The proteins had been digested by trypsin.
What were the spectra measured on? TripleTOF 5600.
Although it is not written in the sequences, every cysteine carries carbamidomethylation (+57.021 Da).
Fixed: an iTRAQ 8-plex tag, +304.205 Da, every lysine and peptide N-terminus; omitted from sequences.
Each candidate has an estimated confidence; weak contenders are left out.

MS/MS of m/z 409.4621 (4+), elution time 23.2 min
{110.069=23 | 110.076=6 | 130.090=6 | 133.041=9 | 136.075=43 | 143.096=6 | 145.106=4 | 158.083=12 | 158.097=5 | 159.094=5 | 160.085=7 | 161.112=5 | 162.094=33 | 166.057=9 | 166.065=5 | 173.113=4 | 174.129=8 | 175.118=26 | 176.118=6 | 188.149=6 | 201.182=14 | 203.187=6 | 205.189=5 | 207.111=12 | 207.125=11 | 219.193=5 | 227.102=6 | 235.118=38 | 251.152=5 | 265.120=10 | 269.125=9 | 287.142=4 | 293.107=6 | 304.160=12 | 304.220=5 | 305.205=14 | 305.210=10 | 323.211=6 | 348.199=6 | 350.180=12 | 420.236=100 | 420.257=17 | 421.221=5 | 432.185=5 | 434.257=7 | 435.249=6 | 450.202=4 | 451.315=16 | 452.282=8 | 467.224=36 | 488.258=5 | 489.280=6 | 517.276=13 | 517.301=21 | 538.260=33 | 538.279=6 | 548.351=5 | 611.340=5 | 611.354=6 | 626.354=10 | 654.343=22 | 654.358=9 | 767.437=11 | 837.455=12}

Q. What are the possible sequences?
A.
1. DPHLACVAYER | near certain, 99%

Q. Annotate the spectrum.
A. b1 (420.236) | imm Y (136.075) | PH internal (235.118) | y3 (467.224) | y4 (538.260) | y1 (175.118) | imm H (110.069) | b2 (517.301) | y2 (304.160) | PH-CO internal (207.125) | b4 (767.437) | tag ion (305.210) | a3 (626.354) | b3 (654.358) | HL internal (251.152) | y3-NH3 (450.202)

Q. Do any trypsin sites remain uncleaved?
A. None present.

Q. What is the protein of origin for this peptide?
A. Clathrin heavy chain (CLTCL1, A0ABI8A1B6), residues 913 to 923; it is shared, with other genes numbering 1.

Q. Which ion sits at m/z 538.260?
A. The annotation at m/z 538.260 is y4, which stands for the last 4 residues (AYER), charge 1+.

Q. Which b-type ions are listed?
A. b1, b2, b3 and b4.